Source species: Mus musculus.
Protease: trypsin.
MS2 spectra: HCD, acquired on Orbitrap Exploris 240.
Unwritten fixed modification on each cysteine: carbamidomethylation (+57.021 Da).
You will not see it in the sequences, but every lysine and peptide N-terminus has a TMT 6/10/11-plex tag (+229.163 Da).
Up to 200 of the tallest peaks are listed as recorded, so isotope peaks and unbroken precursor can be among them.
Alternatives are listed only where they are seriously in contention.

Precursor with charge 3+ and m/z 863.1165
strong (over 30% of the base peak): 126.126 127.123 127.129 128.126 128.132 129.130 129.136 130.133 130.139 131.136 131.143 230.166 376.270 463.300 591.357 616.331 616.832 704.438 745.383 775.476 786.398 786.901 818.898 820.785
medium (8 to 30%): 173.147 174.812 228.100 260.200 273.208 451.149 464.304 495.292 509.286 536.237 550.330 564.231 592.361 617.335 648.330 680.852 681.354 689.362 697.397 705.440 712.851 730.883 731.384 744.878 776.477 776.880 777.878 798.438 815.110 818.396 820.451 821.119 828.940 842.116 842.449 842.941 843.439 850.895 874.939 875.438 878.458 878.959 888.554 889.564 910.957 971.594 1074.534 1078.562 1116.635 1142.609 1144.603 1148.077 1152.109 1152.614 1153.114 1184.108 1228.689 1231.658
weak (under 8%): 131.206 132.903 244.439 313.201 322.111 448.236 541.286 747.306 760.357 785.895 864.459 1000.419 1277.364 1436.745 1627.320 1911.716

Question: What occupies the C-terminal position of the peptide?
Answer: It is lysine (K).

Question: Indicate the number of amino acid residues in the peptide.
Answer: Number of residues: 16.

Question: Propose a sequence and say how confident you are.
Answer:
1. MSM[+15.9949]KEVDEQM[+15.9949]LAIQSK | 90%
2. M[+15.9949]SMKEVDEQM[+15.9949]LAIQSK | 10%
The doubt is over which residue is modified.

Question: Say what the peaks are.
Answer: 376.27: y1 +K, 463.30: y2 +S, 591.36: y3 +Q, 704.44: y4 +I, 775.48: y5 +A, 888.55: y6 +L, 448.24: b2 +MS, 541.29: b5++ +M[+15.9949]KE, 648.33: b7++ +VD, 712.85: b8++ +E, 776.88: b9++ +Q, 971.59: y7-CH4SO, 1228.69: y9-CH4SO, 745.38: y11-NH3++, 1116.64: b6-CH4SO, 1231.66: b7-CH4SO, 230.17: cleaved tag, 126.13: reporter ion, 127.12: reporter ion, 127.13: reporter ion, 128.13: reporter ion, 128.13: reporter ion, 129.13: reporter ion, 129.14: reporter ion, 130.13: reporter ion, 130.14: reporter ion, 131.14: reporter ion, 131.14: reporter ion, 464.30: y2 13C, 592.36: y3 13C, 705.44: y4 13C, 776.48: y5 13C, 889.56: y6 13C

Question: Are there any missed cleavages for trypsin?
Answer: 1, after K4.

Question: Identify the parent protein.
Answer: Tubulin beta-3 chain (Tubb3, Q9ERD7), residues 321 to 336.

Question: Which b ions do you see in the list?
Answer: b2, b5, b7, b8 and b9.